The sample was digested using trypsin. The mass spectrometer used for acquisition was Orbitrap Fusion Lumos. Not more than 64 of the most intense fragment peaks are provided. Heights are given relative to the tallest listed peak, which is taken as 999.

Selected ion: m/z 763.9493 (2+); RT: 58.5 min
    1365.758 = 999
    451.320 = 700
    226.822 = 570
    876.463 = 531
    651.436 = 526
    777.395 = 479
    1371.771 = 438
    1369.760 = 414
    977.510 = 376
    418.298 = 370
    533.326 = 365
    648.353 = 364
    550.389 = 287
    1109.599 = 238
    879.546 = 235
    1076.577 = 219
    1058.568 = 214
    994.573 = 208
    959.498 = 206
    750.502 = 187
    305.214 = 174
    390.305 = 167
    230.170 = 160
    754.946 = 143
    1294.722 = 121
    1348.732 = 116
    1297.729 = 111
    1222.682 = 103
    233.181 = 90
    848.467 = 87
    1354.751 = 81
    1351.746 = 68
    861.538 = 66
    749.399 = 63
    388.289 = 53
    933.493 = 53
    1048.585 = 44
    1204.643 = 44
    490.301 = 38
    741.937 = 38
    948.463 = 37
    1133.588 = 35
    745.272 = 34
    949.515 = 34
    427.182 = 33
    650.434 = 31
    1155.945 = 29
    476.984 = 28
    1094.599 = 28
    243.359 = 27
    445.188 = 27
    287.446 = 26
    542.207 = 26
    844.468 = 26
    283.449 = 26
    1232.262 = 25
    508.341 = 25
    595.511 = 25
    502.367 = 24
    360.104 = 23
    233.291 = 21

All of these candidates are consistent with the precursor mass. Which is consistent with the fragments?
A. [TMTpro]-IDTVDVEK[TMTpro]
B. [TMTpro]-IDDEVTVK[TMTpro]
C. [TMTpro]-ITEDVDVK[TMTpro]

[TMTpro]-IDDEVTVK[TMTpro] (B). Counting the matched b and y ions gives 7 for A, 14 for B and 6 for C.

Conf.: 0.99
Fragment matches: y1 at 451.320; b5 at 876.463; y3 at 651.436; b4 at 777.395; b6 at 977.510; b1 at 418.298; b2 at 533.326; b3 at 648.353; y2 at 550.389; y7 at 1109.599; y5 at 879.546; b7 at 1076.577; b7-18 at 1058.568; y6 at 994.573; b6-18 at 959.498; y4 at 750.502; intact tag at 305.214; a1 at 390.305; precursor-18(2+) at 754.946; a5 at 848.467; y5-18 at 861.538; a4 at 749.399; a7 at 1048.585; a6 at 949.515; int(DDE) at 360.104